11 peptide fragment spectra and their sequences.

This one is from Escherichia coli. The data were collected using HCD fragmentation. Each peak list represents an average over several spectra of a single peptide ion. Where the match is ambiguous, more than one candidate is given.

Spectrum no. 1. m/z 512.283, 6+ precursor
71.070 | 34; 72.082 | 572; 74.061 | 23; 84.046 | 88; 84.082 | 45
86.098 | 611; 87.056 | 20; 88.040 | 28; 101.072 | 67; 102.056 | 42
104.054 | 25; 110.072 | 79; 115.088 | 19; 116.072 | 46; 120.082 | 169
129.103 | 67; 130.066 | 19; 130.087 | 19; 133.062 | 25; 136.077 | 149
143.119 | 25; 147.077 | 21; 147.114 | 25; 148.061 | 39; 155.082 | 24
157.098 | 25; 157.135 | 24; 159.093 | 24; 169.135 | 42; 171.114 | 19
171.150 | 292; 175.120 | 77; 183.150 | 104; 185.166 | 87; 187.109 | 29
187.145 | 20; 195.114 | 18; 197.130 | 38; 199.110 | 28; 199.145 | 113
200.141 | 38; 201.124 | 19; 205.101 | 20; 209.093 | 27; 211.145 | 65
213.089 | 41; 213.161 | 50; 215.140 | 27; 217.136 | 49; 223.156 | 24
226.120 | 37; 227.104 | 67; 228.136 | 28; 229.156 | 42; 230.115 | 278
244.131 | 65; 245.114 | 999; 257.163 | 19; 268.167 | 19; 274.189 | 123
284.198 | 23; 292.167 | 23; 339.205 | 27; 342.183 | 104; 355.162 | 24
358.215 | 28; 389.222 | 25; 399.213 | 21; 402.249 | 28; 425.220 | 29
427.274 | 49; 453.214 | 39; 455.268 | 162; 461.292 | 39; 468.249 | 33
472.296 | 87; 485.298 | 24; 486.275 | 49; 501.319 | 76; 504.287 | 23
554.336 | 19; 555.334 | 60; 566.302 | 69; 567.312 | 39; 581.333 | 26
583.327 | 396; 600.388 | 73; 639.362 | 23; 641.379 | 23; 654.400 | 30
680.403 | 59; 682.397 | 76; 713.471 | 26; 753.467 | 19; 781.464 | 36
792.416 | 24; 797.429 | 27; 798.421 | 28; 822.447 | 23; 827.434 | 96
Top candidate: VLALAALHHHVDVASEDALVPLASHLDVR
Est. probability: 0.90
Alternative assignments: none
Calculated mass: 3067.6567 Da; Share of listed intensity explained: 27%; Stretches of unproven order: V1-L2, L4-V20, P21-L22, A23-S24, H25-L26
Marked peaks: 72.08 (Imm-V); 84.05 (Imm-E-H2O); 86.10 (Imm-L/I); 88.04 (Imm-D); 102.06 (Imm-E); 110.07 (Imm-H); 175.12 (y1+); 185.17 (a2+); 195.11 (y3++); 213.16 (b2+); 257.16 (y2-NH3+); 274.19 (y2+); 284.20 (b3+); 389.22 (y3+); 453.21 (int(SHLD)); 504.29 (y9++); 639.36 (y5+); 797.43 (y7+)

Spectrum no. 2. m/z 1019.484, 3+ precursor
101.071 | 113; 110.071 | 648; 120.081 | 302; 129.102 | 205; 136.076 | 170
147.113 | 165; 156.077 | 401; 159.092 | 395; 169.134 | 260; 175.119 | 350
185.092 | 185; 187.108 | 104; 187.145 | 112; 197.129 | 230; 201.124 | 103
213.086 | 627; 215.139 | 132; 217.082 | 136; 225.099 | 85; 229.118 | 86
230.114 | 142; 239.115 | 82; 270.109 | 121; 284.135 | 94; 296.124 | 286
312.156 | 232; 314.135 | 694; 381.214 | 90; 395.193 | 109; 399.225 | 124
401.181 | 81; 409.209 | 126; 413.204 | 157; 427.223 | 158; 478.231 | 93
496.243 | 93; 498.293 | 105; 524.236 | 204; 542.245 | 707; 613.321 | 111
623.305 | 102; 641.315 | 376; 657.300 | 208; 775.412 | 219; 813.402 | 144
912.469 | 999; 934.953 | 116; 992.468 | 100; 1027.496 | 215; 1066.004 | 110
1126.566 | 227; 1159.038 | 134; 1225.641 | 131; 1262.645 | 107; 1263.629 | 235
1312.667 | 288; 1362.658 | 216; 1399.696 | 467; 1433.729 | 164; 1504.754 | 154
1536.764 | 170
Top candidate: VPDTLDVWFDSGSTHSSVVDVRPEFAGH
Est. probability: 0.99
Alternative assignments: none
Calculated mass: 3055.4312 Da; Share of listed intensity explained: 76%; Stretches of unproven order: V1-P2, L5-D6, S11-T14, P23-F25, A26-G27
Marked peaks: 110.07 (Imm-H); 120.08 (Imm-F); 156.08 (y1+); 159.09 (Imm-W); 169.13 (a2+); 185.09 (int(PD-CO)); 187.11 (int(SV)); 187.15 (int(TL-CO)); 197.13 (b2+); 201.12 (int(LD-CO)); 213.09 (int(PD)); 215.14 (int(TL)); 217.08 (int(DT)); 225.10 (int(HS)); 229.12 (int(LD)); 239.12 (int(TH)); 284.14 (y3+); 296.12 (int(PDT-H2O)); 312.16 (b3+); 314.14 (int(PDT)); 395.19 (b4-H2O+); 401.18 (int(DVW)); 413.20 (b4+); 427.22 (int(PDTL)); 542.25 (int(PDTLD)); 613.32 (y11++); 623.31 (b6-H2O+); 641.32 (b6+); 657.30 (y6+); 813.40 (y7+); 912.47 (y8+); 934.95 (y18++); 992.47 (y19++); 1027.50 (y9+); 1066.00 (y20++); 1126.57 (y10+); 1159.04 (y21++); 1225.64 (y11+); 1312.67 (y12+); 1399.70 (y13+); 1536.76 (y14+)

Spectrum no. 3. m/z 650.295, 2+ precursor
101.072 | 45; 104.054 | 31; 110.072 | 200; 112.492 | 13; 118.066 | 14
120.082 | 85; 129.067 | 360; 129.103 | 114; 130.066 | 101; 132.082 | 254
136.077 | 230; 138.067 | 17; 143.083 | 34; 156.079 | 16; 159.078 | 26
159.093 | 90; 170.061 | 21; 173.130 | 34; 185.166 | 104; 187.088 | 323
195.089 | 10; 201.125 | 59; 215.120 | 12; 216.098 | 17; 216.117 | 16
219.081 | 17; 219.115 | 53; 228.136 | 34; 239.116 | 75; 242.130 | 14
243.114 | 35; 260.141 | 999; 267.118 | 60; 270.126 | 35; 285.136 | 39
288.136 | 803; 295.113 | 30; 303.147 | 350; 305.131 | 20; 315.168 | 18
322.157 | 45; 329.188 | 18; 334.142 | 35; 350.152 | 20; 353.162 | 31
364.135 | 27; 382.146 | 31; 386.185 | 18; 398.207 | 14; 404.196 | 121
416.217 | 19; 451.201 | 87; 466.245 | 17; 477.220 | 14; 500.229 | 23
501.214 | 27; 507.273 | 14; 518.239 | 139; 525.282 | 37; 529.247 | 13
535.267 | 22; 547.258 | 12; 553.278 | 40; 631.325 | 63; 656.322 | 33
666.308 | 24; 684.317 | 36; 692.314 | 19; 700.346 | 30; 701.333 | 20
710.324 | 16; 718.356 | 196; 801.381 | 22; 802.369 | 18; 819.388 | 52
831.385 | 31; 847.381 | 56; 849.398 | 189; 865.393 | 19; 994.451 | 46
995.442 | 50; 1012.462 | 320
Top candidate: TWYMSINTHF
Est. probability: 0.99
Alternative assignments: none
Calculated mass: 1298.5754 Da; Share of listed intensity explained: 69%; Stretches of unproven order: T1-W2, H9-F10
Marked peaks: 104.05 (Imm-M); 110.07 (Imm-H); 120.08 (Imm-F); 136.08 (Imm-Y); 159.09 (Imm-W); 173.13 (int(SI-CO)); 201.13 (int(SI)); 216.10 (int(NT)); 219.08 (int(MS)); 228.14 (int(IN)); 239.12 (int(TH)); 260.14 (a2+); 267.12 (int(YM-CO)); 270.13 (b2-H2O+); 285.14 (y2-H2O+); 288.14 (b2+); 295.11 (int(YM)); 303.15 (y2+); 315.17 (int(SIN)); 322.16 (int(WY-CO)); 329.19 (int(INT)); 350.15 (int(WY)); 353.16 (int(NTH)); 364.14 (int(YMS-H2O)); 382.15 (int(YMS)); 386.19 (y3-H2O+); 404.20 (y3+); 416.22 (int(SINT)); 451.20 (b3+); 466.25 (int(INTH)); 500.23 (y4-H2O+); 501.21 (y4-NH3+); 518.24 (y4+); 631.33 (y5+); 700.35 (y6-H2O+); 701.33 (y6-NH3+); 718.36 (y6+); 831.39 (y7-H2O+); 849.40 (y7+); 994.45 (y8-H2O+); 995.44 (y8-NH3+); 1012.46 (y8+)

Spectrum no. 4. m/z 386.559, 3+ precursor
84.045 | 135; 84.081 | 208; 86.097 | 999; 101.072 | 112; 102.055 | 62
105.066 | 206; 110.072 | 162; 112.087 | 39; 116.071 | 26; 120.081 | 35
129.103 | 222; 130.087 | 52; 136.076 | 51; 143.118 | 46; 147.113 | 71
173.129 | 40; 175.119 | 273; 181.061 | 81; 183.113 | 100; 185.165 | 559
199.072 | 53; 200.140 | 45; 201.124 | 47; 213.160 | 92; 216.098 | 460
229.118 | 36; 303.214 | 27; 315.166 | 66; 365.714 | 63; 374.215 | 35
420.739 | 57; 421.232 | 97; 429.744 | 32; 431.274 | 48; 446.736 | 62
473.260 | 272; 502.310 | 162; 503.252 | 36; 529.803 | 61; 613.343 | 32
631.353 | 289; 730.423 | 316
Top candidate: VISQVEAQRK
Est. probability: 0.99
Alternative assignments: none
Calculated mass: 1156.6564 Da; Share of listed intensity explained: 81%; Stretches of unproven order: none
Marked peaks: 84.05 (Imm-E-H2O); 84.08 (Imm-K-NH3); 86.10 (Imm-L/I); 101.07 (Imm-Q); 102.06 (Imm-E); 112.09 (Imm-R-NH3); 129.10 (y1-H2O+); 130.09 (y1-NH3+); 147.11 (y1+); 173.13 (int(IS-CO)); 183.11 (int(IS-H2O)); 185.17 (a2+); 201.12 (int(IS)); 213.16 (b2+); 216.10 (int(SQ)); 229.12 (int(VE)); 303.21 (y2+); 315.17 (int(SQV)); 365.71 (y6++); 420.74 (y7-H2O++); 421.23 (y7-NH3++); 429.74 (y7++); 431.27 (y3+); 473.26 (y8++); 502.31 (y4+); 529.80 (y9++); 613.34 (y5-H2O+); 631.35 (y5+); 730.42 (y6+)

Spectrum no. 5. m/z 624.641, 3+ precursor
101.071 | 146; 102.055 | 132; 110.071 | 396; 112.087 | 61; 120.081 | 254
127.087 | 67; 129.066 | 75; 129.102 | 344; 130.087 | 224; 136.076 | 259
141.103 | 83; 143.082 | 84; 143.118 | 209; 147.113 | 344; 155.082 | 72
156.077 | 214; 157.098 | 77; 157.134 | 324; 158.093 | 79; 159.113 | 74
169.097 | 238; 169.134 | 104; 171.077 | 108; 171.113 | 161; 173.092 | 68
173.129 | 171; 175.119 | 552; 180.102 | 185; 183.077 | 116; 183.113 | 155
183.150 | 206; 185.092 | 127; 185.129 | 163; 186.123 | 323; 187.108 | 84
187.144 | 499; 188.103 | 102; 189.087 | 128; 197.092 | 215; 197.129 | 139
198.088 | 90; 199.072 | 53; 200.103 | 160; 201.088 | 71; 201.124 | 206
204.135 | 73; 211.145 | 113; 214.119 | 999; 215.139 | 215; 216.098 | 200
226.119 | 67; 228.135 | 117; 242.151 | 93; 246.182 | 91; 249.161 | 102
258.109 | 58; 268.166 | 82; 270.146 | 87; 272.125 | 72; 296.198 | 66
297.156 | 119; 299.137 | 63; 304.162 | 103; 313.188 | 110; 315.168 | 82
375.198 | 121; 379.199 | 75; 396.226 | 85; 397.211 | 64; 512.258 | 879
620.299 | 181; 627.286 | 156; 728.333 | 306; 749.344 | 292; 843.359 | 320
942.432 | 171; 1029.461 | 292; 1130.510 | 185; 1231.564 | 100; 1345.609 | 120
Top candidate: VNVTINTTSVDTN[Deamidated]HAER
Est. probability: 0.99
Alternative assignments: none
Calculated mass: 1870.9021 Da; Share of listed intensity explained: 62%; Stretches of unproven order: V1-N2, T4-I5
Marked peaks: 102.06 (Imm-E); 110.07 (Imm-H); 112.09 (Imm-R-NH3); 158.09 (y1-NH3+); 159.11 (int(SV-CO)); 169.10 (int(SV-H2O)); 171.08 (int(TS-H2O)); 173.09 (int(AE-CO)); 173.13 (int(VT-CO)); 175.12 (y1+); 183.08 (int(AE-H2O)); 183.11 (int(VT-H2O)); 186.12 (a2+); 187.11 (int(SV)); 187.14 (int(TI-CO)); 188.10 (y3++); 189.09 (int(TS)); 197.09 (b2-NH3+); 197.13 (int(TI-H2O)); 198.09 (int(NT-H2O)); 201.09 (int(AE)); 201.12 (int(VT)); 214.12 (b2+); 215.14 (int(TI)); 216.10 (int(NT)); 228.14 (int(IN)); 297.16 (int(NVT-H2O)); 304.16 (y2+); 313.19 (b3+); 315.17 (int(NVT)); 375.20 (y3+); 396.23 (b4-H2O+); 397.21 (b4-NH3+); 512.26 (y4+); 627.29 (y5+); 728.33 (y6+); 843.36 (y7+); 942.43 (y8+); 1029.46 (y9+); 1130.51 (y10+); 1231.56 (y11+); 1345.61 (y12+)

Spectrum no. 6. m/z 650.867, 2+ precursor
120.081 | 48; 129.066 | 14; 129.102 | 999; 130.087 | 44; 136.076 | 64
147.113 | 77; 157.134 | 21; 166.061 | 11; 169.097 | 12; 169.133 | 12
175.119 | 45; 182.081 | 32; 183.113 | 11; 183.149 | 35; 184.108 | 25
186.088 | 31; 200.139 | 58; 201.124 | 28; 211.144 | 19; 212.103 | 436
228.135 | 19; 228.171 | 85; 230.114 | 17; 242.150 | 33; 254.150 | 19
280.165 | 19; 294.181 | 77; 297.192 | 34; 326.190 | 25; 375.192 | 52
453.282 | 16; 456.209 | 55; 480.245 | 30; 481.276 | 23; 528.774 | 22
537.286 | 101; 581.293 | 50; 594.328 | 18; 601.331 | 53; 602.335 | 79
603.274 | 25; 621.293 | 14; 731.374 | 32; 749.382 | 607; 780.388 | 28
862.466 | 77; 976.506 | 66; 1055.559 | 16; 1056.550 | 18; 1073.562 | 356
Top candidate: VKPNIPATGEFK
Est. probability: 0.99
Alternative assignments: none
Calculated mass: 1299.7187 Da; Share of listed intensity explained: 86%; Stretches of unproven order: P6-A7, G9-E10
Marked peaks: 120.08 (Imm-F); 129.10 (y1-H2O+); 130.09 (y1-NH3+); 147.11 (y1+); 169.10 (int(PA)); 184.11 (int(PN-CO)); 200.14 (int(NI-CO)); 211.14 (b2-NH3+); 212.10 (int(PN)); 228.14 (int(NI)); 228.17 (b2+); 230.11 (int(ATG)); 294.18 (y2+); 375.19 (y7++); 453.28 (int(KPNI)); 456.21 (int(PATGE)); 480.25 (y4+); 528.77 (y10-NH3++); 537.29 (y10++); 581.29 (y5+); 594.33 (int(PNIPAT)); 601.33 (y11++); 603.27 (int(PATGEF)); 731.37 (y7-H2O+); 749.38 (y7+); 862.47 (y8+); 976.51 (y9+); 1055.56 (y10-H2O+); 1056.55 (y10-H2O+ 13C); 1073.56 (y10+)

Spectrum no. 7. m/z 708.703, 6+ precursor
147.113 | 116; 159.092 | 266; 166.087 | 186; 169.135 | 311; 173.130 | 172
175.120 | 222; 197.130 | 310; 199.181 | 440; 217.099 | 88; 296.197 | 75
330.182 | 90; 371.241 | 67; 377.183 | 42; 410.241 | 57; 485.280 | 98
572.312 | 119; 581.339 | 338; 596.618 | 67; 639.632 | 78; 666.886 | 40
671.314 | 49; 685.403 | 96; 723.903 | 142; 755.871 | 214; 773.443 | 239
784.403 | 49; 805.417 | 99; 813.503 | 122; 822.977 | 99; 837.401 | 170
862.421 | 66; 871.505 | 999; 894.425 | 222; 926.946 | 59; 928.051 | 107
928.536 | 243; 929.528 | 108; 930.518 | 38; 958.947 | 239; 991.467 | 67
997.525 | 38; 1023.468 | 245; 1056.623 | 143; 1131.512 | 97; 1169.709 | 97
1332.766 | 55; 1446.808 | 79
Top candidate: VM[Oxidation]VTSHLGRPTEGEYNEEFSLLPVVNYLKDKLSNPVR
Est. probability: 0.99
Alternative assignments: none
Calculated mass: 4246.1732 Da; Share of listed intensity explained: 72%; Stretches of unproven order: V1-H6, G8-R9, P10-E14, F19-L21, K29-D30, P35-V36
Marked peaks: 169.14 (int(PV-CO)); 175.12 (y1+); 197.13 (int(PV)); 296.20 (int(PVV)); 371.24 (y3+); 377.18 (int(VNY)); 410.24 (int(PVVN)); 485.28 (y4+); 572.31 (y5+); 581.34 (y15+++); 596.62 (b16+++); 639.63 (b17+++); 666.89 (y11++); 671.31 (b6+); 685.40 (y6+); 723.90 (y12++); 755.87 (b14++); 773.44 (y13++); 784.40 (b7+); 813.50 (y7+); 822.98 (y14++); 837.40 (b15++); 871.51 (y15++); 894.43 (b16++); 928.05 (y16++); 958.95 (b17++); 997.53 (b9+); 1023.47 (b18++); 1056.62 (y9+); 1131.51 (b20-H2O++); 1169.71 (y10+); 1332.77 (y11+); 1446.81 (y12+)

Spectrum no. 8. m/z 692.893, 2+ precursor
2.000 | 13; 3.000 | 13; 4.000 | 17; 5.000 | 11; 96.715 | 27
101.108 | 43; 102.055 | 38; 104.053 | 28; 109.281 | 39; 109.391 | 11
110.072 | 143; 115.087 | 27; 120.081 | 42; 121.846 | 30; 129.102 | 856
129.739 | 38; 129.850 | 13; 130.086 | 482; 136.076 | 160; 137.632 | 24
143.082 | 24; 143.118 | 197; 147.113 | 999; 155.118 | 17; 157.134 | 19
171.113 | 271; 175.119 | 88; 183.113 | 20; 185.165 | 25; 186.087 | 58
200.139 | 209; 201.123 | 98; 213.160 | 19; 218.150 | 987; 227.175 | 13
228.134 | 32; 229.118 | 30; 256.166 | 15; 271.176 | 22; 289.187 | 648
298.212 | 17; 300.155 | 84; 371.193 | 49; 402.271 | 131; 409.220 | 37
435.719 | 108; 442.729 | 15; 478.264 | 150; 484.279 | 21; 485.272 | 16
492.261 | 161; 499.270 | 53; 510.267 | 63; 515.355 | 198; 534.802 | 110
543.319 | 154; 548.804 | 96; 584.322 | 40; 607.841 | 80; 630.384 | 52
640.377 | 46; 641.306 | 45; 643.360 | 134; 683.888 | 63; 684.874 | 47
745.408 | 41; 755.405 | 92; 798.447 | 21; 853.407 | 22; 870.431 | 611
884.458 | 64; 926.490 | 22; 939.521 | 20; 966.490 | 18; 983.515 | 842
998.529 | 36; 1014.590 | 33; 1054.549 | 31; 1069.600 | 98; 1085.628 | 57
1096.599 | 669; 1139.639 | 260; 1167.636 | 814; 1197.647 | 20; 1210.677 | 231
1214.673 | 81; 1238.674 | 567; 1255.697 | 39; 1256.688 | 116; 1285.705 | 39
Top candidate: VAEALRDDLLAAK
Est. probability: 0.99
Alternative assignments: none
Calculated mass: 1383.7722 Da; Share of listed intensity explained: 86%; Stretches of unproven order: none
Marked peaks: 101.11 (Imm-K); 102.06 (Imm-E); 115.09 (int(AA-CO)); 129.10 (y1-H2O+); 130.09 (y1-NH3+); 143.08 (int(AA)); 143.12 (a2+); 147.11 (y1+); 171.11 (b2+); 200.14 (y2-H2O+); 201.12 (y2-NH3+); 218.15 (y2+); 227.18 (int(LL)); 229.12 (int(DL)); 256.17 (int(LAA)); 271.18 (y3-H2O+); 289.19 (y3+); 298.21 (int(LLA)); 300.16 (b3+); 371.19 (b4+); 402.27 (y4+); 435.72 (b8++); 484.28 (b5+); 492.26 (b9++); 515.36 (y5+); 534.80 (y10-NH3++); 543.32 (y10++); 548.80 (b10++); 584.32 (b11++); 607.84 (y11++); 630.38 (y6+); 640.38 (b6+); 643.36 (y12++); 683.89 (p-H2O++); 745.41 (y7+); 755.41 (b7+); 853.41 (b8-NH3+); 870.43 (b8+); 966.49 (b9-NH3+); 983.52 (b9+); 1014.59 (y9+); 1085.63 (y10+); 1096.60 (b10+); 1139.64 (a11+); 1167.64 (b11+); 1197.65 (y11-NH3+); 1210.68 (a12+); 1214.67 (y11+); 1238.67 (b12+); 1285.71 (y12+)

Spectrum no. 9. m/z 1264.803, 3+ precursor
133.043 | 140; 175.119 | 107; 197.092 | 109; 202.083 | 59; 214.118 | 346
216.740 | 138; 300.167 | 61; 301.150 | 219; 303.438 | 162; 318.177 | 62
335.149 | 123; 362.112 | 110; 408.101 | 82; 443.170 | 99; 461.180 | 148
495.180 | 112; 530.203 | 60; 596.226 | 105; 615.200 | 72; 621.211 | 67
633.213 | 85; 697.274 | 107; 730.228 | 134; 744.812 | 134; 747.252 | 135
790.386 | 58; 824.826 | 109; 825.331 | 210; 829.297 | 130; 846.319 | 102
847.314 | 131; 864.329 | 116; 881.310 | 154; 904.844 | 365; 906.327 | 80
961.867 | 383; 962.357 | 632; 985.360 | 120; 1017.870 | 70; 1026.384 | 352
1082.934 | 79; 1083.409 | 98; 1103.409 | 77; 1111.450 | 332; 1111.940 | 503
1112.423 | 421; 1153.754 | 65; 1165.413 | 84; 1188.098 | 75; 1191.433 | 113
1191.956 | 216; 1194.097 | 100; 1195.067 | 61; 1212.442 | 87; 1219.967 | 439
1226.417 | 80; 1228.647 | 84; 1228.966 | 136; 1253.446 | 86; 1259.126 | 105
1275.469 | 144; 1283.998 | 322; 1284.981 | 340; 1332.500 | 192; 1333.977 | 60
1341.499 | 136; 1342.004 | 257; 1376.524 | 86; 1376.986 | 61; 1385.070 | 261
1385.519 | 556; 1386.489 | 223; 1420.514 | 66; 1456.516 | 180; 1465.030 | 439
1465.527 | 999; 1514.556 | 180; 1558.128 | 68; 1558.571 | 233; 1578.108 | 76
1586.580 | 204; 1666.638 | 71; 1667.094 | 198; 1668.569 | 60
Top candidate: VNSC[Carbamidomethyl]C[Carbamidomethyl]GSVC[Carbamidomethyl]SDQGC[Carbamidomethyl]GLENC[Carbamidomethyl]C[Carbamidomethyl]RPSYC[Carbamidomethyl]QTTC[Carbamidomethyl]C[Carbamidomethyl]R
Est. probability: 0.99
Alternative assignments: none
Calculated mass: 3791.3860 Da; Share of listed intensity explained: 69%; Stretches of unproven order: V1-N2, G6-S7, C9-S10, P22-Y24
Marked peaks: 133.04 (Imm-C(cam)); 175.12 (y1+); 197.09 (b2-NH3+); 202.08 (int(NS)); 214.12 (b2+); 301.15 (b3+); 335.15 (y2+); 362.11 (int(NSC[Carbamidomethyl])); 408.10 (int(SC[Carbamidomethyl]C[Carbamidomethyl])); 443.17 (b4-H2O+); 461.18 (b4+); 495.18 (y3+); 596.23 (y4+); 621.21 (b5+); 697.27 (y5+); 744.81 (y11++); 747.25 (b7-H2O+); 824.83 (y12++); 825.33 (y6+); 846.32 (b8-H2O+); 847.31 (b8-NH3+); 864.33 (b8+); 904.84 (y13++); 961.87 (y14++); 962.36 (y14++ 13C); 985.36 (y7+); 1017.87 (y15-NH3++); 1026.38 (y15++); 1082.93 (y16++); 1111.45 (y17++); 1111.94 (y17++ 13C); 1112.42 (y17++ 13C2); 1191.43 (y18++); 1219.97 (y19++); 1226.42 (b11+); 1259.13 (p-NH3+++); 1275.47 (y20-NH3++); 1284.00 (y20++); 1332.50 (y10+); 1341.50 (y21++); 1342.00 (y21++ 13C); 1376.52 (y22-NH3++); 1456.52 (y23-NH3++); 1465.03 (y23++); 1465.53 (y23++ 13C); 1514.56 (y24++); 1578.11 (y26-NH3++); 1586.58 (y26++); 1666.64 (y27++)

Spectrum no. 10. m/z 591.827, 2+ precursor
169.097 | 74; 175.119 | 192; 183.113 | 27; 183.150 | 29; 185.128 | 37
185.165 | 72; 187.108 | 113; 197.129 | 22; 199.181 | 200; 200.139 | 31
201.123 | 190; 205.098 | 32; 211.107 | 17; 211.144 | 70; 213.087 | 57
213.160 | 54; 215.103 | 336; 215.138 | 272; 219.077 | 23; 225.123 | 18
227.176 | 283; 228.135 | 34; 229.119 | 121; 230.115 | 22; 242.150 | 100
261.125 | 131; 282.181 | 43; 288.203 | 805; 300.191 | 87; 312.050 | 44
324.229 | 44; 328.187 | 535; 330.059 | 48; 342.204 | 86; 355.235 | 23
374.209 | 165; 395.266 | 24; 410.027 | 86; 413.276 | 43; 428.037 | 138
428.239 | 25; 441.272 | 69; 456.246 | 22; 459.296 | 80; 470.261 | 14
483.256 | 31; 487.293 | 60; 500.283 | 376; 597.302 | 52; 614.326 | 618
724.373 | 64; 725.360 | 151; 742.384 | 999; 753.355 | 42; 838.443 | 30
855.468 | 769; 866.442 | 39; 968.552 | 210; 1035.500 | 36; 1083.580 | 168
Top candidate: VDILQNPDIR
Est. probability: 0.99
Alternative assignments: none
Calculated mass: 1181.6404 Da; Share of listed intensity explained: 79%; Stretches of unproven order: P7-D8
Marked peaks: 175.12 (y1+); 187.11 (a2+); 199.18 (int(IL-CO)); 201.12 (int(DI-CO)); 213.09 (int(PD)); 215.10 (b2+); 227.18 (int(IL)); 229.12 (int(DI)); 242.15 (int(LQ)); 288.20 (y2+); 300.19 (a3+); 328.19 (b3+); 342.20 (int(DIL)); 355.24 (int(ILQ)); 413.28 (a4+); 428.24 (y7++); 441.27 (b4+); 470.26 (int(DILQ)); 483.26 (y4-NH3+); 500.28 (y4+); 597.30 (y5-NH3+); 614.33 (y5+); 724.37 (y6-H2O+); 725.36 (y6-NH3+); 742.38 (y6+); 838.44 (y7-NH3+); 855.47 (y7+); 968.55 (y8+); 1083.58 (y9+)

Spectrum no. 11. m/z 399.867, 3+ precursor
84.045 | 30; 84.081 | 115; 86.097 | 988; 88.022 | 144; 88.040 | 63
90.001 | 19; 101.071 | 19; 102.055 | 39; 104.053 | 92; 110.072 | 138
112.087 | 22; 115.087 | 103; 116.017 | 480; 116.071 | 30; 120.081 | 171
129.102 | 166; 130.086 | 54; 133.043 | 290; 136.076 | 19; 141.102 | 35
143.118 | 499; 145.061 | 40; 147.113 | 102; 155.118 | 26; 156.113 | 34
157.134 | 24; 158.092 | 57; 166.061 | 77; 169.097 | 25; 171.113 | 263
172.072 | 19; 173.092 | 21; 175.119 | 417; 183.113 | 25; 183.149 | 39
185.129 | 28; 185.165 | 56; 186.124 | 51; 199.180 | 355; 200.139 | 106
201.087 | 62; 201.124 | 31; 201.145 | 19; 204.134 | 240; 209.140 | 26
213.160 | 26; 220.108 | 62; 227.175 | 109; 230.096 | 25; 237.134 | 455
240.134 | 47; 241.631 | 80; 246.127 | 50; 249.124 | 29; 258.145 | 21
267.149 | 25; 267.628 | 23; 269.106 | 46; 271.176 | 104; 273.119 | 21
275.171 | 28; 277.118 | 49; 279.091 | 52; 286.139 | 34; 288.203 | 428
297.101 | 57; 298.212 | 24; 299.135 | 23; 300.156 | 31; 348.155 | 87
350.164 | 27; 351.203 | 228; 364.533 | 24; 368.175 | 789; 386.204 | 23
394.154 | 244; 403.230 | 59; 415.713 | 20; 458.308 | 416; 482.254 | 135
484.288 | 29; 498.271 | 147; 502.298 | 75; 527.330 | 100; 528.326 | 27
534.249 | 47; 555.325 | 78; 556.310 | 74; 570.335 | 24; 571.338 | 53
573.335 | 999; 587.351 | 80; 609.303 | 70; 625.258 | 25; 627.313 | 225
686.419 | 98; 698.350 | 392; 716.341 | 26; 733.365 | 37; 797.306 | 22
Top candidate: VHMPC[Carbamidomethyl]N[Deamidated]GILR
Est. probability: 0.99
Alternative assignments: none
Calculated mass: 1196.5794 Da; Share of listed intensity explained: 56%; Stretches of unproven order: V1-H2
Marked peaks: 86.10 (Imm-L/I); 104.05 (Imm-M); 110.07 (Imm-H); 112.09 (Imm-R-NH3); 133.04 (Imm-C(cam)); 143.12 (int(GI-CO)); 158.09 (y1-NH3+); 171.11 (int(GI)); 175.12 (y1+); 199.18 (int(IL-CO)); 201.15 (y3++); 209.14 (a2+); 227.18 (int(IL)); 237.13 (b2+); 269.11 (int(HM)); 271.18 (y2-NH3+); 286.14 (int(N[Deamidated]GI)); 288.20 (y2+); 350.16 (b3-H2O+); 368.18 (b3+); 415.71 (y7++); 458.31 (y4+); 556.31 (y5-NH3+); 573.34 (y5+); 625.26 (b5+); 716.34 (y6-NH3+); 733.37 (y6+); 797.31 (b7+)